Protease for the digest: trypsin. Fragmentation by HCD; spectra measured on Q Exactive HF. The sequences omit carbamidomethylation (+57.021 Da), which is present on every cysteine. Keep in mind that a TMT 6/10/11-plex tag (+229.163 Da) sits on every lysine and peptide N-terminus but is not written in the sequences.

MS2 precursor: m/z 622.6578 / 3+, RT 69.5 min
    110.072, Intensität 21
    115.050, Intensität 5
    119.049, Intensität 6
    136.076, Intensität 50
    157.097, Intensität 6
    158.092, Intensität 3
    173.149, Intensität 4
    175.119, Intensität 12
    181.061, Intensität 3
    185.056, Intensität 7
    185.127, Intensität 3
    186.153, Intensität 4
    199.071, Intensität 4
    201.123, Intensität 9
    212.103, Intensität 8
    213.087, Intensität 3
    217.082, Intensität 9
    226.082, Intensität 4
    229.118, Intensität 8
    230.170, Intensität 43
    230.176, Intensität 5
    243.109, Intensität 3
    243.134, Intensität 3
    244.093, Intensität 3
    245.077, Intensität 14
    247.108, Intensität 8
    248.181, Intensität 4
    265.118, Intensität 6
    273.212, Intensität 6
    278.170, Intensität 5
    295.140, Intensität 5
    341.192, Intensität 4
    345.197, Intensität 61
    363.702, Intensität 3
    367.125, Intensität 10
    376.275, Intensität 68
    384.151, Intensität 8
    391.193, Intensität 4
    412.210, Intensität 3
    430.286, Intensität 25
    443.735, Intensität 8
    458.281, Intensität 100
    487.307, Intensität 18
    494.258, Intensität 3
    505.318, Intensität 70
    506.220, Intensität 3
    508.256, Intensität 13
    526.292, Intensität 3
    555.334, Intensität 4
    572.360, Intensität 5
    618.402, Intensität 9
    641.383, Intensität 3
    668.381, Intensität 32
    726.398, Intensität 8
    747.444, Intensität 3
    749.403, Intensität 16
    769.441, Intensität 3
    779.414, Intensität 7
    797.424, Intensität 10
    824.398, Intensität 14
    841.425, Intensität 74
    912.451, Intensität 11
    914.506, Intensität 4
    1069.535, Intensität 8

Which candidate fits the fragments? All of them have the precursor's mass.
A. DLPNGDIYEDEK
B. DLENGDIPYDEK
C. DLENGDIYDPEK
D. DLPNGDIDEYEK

DLPNGDIDEYEK, option D. Series b and y, matched ions: 9 for A, 4 for B, 4 for C and 11 for D.

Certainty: 99%
Labelled peaks:
376.275  y1
505.318  y2
668.381  y3
797.424  y4
912.451  y5
345.197  b1
458.281  b2
555.334  b3
726.398  b5
841.425  b6
1069.535  b8
487.307  y2-H2O
779.414  y4-H2O
824.398  b6-NH3
430.286  a2
201.123  internal DI-CO
212.103  internal PN
217.082  internal DE-CO
229.118  internal DI
245.077  internal DE
384.151  internal PNGD
136.076  imm(Y)
230.170  intact tag